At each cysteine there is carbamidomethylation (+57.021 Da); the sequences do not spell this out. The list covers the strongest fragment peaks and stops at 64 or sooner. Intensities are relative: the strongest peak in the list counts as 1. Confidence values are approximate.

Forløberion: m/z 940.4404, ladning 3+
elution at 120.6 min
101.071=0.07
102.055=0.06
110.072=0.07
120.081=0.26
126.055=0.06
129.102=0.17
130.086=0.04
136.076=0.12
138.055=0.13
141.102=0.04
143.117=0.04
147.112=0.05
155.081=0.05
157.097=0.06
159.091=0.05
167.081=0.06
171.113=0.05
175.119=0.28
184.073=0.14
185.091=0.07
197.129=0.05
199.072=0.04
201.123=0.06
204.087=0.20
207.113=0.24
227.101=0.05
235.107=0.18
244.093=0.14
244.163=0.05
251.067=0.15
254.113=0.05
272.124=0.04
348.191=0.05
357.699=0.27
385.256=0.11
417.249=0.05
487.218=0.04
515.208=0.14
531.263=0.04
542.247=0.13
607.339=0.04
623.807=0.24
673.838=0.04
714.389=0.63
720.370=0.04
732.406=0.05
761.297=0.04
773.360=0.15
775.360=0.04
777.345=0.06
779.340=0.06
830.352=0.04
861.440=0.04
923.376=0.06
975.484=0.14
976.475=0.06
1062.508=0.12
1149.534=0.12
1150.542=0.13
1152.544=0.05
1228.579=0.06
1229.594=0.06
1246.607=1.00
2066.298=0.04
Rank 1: SFLSSSTTCESSSLVPSSGGEW[+15.9949]ILER, 0.40; or something unlisted, 0.60
Measured neutral mass: 2818.299 Da
Assigned peaks: {"y(1)": 175.119, "y(3)": 417.249, "y(5)": 732.406, "y(6)": 861.440, "y(8)": 975.484, "y(9)": 1062.508, "y(10)": 1149.534, "y(11)": 1246.607, "y(11) 2+": 623.807, "b(2)": 235.107, "b(3)": 348.191, "y(5)-H2O": 714.389, "y(5)-H2O 2+": 357.699, "y(11)-H2O": 1228.579, "y(11)-NH3": 1229.594, "a(2)": 207.113, "int. PS-CO": 157.097, "int. PS-H2O": 167.081, "int. PS": 185.091, "int. VP": 197.129, "int. LS": 201.123, "int. GGE": 244.093, "int. PSS-H2O": 254.113, "int. PSS": 272.124, "int. PSSGGE": 515.208, "immonium E": 102.055, "immonium F": 120.081, "immonium W": 159.091, "y(10) 13C": 1150.542}

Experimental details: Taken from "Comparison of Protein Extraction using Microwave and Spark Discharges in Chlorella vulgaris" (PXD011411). The sample was sourced from Chlorella vulgaris. The study compares protein extraction from the green alga Chlorella vulgaris by classical microwave treatment and by a self-developed spark discharge (plasma), and looks at protein modifications to judge which method is gentler. Proteins were recovered from the supernatant and the pellet, processed either directly after treatment or after 2 h incubation on ice. Recorded for this sample: material: whole cells; treatment: spark discharge; extract: pellet; time: directly processed. Digested with trypsin. Setup: Q Exactive, HCD.